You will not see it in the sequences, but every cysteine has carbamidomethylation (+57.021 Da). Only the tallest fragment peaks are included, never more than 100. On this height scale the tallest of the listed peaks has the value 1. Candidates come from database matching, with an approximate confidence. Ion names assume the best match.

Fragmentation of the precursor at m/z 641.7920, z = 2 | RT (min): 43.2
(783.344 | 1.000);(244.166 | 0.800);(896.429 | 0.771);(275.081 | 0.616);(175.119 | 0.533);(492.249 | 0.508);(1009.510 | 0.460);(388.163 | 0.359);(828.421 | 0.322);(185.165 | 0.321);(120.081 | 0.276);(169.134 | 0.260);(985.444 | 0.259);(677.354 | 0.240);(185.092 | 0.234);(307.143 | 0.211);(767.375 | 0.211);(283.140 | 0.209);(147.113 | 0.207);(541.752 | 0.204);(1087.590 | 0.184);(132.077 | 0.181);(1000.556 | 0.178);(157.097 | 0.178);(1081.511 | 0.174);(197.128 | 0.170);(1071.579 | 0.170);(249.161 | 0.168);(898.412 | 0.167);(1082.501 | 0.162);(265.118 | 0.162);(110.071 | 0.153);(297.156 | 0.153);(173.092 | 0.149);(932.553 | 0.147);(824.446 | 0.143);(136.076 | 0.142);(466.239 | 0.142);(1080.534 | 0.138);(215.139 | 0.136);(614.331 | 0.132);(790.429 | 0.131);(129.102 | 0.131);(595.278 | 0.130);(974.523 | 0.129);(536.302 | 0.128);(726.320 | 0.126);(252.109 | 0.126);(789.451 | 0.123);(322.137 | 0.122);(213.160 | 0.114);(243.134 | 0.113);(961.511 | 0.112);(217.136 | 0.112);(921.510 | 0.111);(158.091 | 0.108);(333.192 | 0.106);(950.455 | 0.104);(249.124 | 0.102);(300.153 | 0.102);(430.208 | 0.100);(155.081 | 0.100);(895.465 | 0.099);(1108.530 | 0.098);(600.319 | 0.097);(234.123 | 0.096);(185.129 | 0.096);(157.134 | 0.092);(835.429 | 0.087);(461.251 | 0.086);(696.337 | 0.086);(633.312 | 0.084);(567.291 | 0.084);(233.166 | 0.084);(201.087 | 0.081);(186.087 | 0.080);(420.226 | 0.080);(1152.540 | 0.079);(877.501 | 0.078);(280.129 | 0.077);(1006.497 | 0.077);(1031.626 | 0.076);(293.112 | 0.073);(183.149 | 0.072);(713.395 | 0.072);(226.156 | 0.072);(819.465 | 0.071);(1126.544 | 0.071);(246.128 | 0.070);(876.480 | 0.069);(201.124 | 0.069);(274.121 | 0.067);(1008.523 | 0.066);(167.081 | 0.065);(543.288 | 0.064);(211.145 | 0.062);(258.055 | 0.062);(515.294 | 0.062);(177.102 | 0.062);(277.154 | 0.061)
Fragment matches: F immonium (120.081); y1-H2O (129.102); y1 (147.113); a2 (173.092); b2 (201.087); b3-H2O (280.129); y2 (307.143); y3 (420.226); y9++ (541.752); y4 (567.291); y5 (696.337); y6 (767.375); y7 (898.412); y8 (985.444); y9 (1082.501)
Plausible peptides: {"EAPSMAEFLCK": "90%"}
PTMs: only the fixed ones; Elemental formula: C55H87N13O18S2; Monoisotopic mass: 1281.5733 Da; Precursor mass error: -3.0 ppm; Cleavages seen: 9 of 10; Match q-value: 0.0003; Observed mass: 1281.569 Da; Order not shown by the fragments: E1-A2

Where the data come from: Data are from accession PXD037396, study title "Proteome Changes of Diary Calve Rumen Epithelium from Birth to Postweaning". Species: Bos taurus. The study follows how the rumen epithelium of dairy calves changes in protein make-up from birth to after weaning. Male Holstein calves were sampled at day 0, 30, 60 and 90 of age, five per age. Their rumen epithelium was profiled by label-free shotgun proteomics. Digestion protease: trypsin. Acquisition: HCD on Q Exactive HF.